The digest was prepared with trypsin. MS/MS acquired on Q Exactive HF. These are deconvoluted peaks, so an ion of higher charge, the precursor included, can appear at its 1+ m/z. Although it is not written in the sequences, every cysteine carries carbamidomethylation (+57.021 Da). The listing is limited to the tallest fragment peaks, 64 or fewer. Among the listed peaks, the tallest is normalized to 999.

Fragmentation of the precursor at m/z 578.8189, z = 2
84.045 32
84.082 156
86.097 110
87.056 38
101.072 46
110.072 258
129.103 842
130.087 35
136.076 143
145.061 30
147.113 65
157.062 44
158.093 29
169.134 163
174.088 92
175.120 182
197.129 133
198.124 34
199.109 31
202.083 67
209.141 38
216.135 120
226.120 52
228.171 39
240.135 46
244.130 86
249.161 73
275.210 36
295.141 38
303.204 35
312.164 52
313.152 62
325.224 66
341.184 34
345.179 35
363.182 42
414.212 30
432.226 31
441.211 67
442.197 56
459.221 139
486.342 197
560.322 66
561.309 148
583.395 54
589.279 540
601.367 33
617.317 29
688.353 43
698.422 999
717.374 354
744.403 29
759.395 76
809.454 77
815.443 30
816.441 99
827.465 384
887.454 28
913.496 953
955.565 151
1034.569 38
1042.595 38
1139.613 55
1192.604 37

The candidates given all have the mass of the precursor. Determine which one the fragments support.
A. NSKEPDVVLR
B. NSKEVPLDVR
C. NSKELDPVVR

Chosen: A (NSKEPDVVLR). Matched b and y ions per candidate: 9 for A, 7 for B and 7 for C.

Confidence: firm, 99%
Peak annotations: y6 at 698.422; y7 at 827.465; y4 at 486.342; y1 at 175.120; imm K-NH3 at 84.082; y8 at 955.565; b4 at 459.221; imm L/I at 86.097; a2 at 174.088; y7-H2O at 809.454; b2 at 202.083; b4-H2O at 441.211; b3-NH3 at 313.152; b4-NH3 at 442.197; y9 at 1042.595; a1 at 87.056; int SKE at 345.179; y5 at 601.367; imm E-H2O at 84.045; y1-NH3 at 158.093